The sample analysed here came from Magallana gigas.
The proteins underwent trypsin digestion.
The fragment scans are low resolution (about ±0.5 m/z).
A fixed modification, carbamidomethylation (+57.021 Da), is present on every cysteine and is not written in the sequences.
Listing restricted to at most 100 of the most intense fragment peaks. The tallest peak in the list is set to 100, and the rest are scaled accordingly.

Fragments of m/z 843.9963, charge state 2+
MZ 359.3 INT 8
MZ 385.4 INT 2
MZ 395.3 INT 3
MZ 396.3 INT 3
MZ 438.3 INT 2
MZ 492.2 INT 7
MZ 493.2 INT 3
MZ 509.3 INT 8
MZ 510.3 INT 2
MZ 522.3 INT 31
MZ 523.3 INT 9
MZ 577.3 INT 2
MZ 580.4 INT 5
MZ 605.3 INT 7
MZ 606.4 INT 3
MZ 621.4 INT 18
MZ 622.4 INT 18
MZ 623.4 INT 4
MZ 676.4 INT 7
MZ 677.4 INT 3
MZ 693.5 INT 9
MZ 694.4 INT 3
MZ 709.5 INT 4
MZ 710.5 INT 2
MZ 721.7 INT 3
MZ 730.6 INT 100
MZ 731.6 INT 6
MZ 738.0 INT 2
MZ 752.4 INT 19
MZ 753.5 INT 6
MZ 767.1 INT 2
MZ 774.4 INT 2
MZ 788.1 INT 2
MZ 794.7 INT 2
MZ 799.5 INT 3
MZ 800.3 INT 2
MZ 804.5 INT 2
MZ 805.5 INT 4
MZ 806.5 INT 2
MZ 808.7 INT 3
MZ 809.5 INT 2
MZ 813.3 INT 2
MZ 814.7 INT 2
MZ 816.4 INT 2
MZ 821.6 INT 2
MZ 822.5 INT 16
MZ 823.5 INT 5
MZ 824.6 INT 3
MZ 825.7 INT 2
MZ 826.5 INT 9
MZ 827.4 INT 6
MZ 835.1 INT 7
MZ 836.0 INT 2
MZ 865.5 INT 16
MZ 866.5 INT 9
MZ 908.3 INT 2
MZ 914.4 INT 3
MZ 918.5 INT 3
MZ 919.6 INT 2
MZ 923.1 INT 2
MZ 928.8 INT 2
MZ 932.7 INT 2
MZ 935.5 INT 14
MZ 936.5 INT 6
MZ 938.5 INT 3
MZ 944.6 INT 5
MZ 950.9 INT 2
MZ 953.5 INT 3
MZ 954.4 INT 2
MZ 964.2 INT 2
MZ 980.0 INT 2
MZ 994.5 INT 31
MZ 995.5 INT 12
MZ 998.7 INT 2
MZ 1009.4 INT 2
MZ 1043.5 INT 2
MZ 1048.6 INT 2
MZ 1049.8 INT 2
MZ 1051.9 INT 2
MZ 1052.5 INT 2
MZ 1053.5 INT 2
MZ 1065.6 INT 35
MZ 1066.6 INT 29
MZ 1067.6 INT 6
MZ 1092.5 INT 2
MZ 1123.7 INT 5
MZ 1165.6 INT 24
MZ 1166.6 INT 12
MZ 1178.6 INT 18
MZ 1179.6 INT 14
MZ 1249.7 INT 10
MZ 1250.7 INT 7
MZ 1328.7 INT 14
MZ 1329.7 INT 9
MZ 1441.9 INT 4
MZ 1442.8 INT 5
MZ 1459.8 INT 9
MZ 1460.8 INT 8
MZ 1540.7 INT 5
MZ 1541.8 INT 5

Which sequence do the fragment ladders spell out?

The precursor appears at m/z 843.9963 with charge 2+; its neutral mass is 1685.978 Da.

Series: y; read from: C-terminus; start: water plus a proton (19.018):
y? 359.3: +340.3 = a gap that this step does not resolve
y? 522.3: +163.0 = Y
y? 621.4: +99.1 = V
y? 752.4: +131.0 = M
y? 865.5: +113.1 = L/I
y? 994.5: +129.0 = E
y? 1065.6: +71.1 = A
y? 1178.6: +113.0 = L/I
y? 1249.7: +71.1 = A
y? 1459.8: +210.1 = possibly L/I + P (order not shown)
Delta mass, final y ion to intact peptide (MH+): 227.2 = possibly A + R, or K/Q + V, or L/I + N (order not shown)

The b-ion series, read from the N-terminus, with a start of 1.007 (one proton):
b? 438.3: +437.3 = a gap that this step does not resolve
b? 509.3: +71.0 = A
b? 622.4: +113.1 = L/I
b? 693.5: +71.1 = A
b? 822.5: +129.0 = E
b? 935.5: +113.0 = L/I
b? 1165.6: +230.1 = possibly D + D, or E + T, or M + V (order not shown)
b? 1328.7: +163.1 = Y
b? 1540.7: +212.0 = possibly D + P, or L/I + V (order not shown)
Difference between MH+ less water and the last b ion: 128.3 = K/Q

What the steps support is [227.2][210.1]ALAELMVY[212.0](K/Q); they leave the rest open. L stands for leucine or isoleucine, which have the same mass.

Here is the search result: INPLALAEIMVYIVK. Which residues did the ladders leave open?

IN accounts for the 227.2 gap (calc. 227.127).
PL accounts for the 210.1 gap (calc. 210.137).
IV accounts for the 212.0 gap (calc. 212.152).
The peptide's calculated mass is 1685.979 Da.

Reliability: 0.99
Fragment ions: y3 (359.3) | b4 (438.3) | b5-17 (492.2) | b5-17 13C (493.2) | b5 (509.3) | b5 13C (510.3) | y4 (522.3) | y4 13C (523.3) | b6-17 (605.3) | b6-17 13C (606.4) | y5 (621.4) | b6 (622.4) | b6 13C (623.4) | b7-17 (676.4) | b7-17 13C (677.4) | b7 (693.5) | b7 13C (694.4) | y13^2 (730.6) | y6 (752.4) | y6 13C (753.5) | b8-17 (805.5) | b8-17 13C (806.5) | b8 (822.5) | b8 13C (823.5) | precursor-18^2 (835.1) | y7 (865.5) | y7 13C (866.5) | b9-17 (918.5) | b9-17 13C (919.6) | b9 (935.5) | b9 13C (936.5) | y8 (994.5) | y8 13C (995.5) | y9 (1065.6) | b11 (1165.6) | b11 13C (1166.6) | y10 (1178.6) | y10 13C (1179.6) | y11 (1249.7) | y11 13C (1250.7) | b12 (1328.7) | b12 13C (1329.7) | y13-17 (1442.8) | y13 (1459.8) | y13 13C (1460.8) | b14 (1540.7) | b14 13C (1541.8)